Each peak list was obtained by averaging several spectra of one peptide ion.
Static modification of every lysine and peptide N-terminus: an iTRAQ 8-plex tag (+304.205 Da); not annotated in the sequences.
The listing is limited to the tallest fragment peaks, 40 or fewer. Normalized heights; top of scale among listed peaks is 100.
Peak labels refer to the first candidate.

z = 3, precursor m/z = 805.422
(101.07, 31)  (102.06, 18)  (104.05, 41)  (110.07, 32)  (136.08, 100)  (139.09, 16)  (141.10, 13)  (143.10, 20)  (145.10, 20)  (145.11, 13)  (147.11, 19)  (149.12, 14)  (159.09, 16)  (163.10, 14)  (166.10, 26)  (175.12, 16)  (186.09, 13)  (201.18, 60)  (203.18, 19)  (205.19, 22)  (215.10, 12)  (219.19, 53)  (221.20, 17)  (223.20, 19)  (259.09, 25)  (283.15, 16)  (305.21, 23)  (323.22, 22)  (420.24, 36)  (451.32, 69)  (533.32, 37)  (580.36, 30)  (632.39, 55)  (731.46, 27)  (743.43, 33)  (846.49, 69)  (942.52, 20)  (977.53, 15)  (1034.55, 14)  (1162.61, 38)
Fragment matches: 451.32 = y(1) +K, 580.36 = y(2) +E, 743.43 = y(3) +Y, 942.52 = y(5) +AQ, 420.24 = b(1) +D, 533.32 = b(2) +L, 632.39 = b(3) +V, 731.46 = b(4) +V, 846.49 = b(5) +D, 977.53 = b(6) +M, 1034.55 = b(7) +G, 1162.61 = b(8) +Q, 186.09 = int GQ, 215.10 = int VD, 101.07 = immonium Q, 102.06 = immonium E, 104.05 = immonium M, 136.08 = immonium Y, 305.21 = intact tag
Peptide candidates:
1) DLVVDMGQFYAQYEK [99%]
Calculated mass: 2413.2449 Da | Share of listed intensity explained: 59% | Species: Escherichia coli | Residues whose order the peaks leave open: F9-Y10, A11-Q12

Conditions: The sample is from Escherichia coli. Method used for fragmentation: HCD.